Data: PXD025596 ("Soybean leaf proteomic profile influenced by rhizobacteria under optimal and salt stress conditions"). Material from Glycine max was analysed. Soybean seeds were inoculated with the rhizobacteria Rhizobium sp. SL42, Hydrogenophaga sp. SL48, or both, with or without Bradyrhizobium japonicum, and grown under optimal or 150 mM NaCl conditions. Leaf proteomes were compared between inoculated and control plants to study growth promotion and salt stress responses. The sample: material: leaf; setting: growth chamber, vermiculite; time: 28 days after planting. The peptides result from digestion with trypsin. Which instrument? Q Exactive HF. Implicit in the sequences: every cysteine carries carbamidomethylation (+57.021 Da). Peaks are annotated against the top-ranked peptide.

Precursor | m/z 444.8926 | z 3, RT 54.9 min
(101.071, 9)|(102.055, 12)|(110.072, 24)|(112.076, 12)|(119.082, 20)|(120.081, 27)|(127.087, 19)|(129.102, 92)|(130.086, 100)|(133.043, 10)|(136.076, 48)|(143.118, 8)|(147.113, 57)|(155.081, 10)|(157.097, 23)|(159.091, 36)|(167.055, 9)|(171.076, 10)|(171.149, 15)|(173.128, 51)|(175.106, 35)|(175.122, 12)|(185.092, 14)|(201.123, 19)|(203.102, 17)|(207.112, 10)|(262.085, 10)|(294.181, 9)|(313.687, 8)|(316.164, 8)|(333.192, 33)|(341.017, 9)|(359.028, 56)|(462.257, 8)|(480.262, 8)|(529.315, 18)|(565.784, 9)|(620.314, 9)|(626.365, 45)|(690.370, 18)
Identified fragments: 129.102 = y(1)-H2O+, 130.086 = y(1)-NH3+, 133.043 = imm. C(cam), 147.113 = y(1)+, 159.091 = imm. W, 175.106 = a(2)+, 185.092 = b(2)-H2O+, 203.102 = b(2)+, 262.085 = int. TC, 294.181 = int. PPV, 313.687 = y(5)++, 316.164 = y(2)-NH3+, 333.192 = y(2)+, 480.262 = int. PPVW, 529.315 = y(4)+, 565.784 = y(9)++, 626.365 = y(5)+
Call: TTTCDKPPVWK
ID confidence: high
Not ruled out: none in contention
PTMs: only the fixed ones; Molecular formula: C59H93N15O18S; Precursor mass error: +1.2 ppm; Explained intensity: 54%; Cleavages seen: 5 of 10; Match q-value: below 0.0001; Protein: Uncharacterized protein (LOC100527288, C6T3V8); Position in protein: 112-122; Species: Glycine max; Stretches of unproven order: T3-K6, P8-V9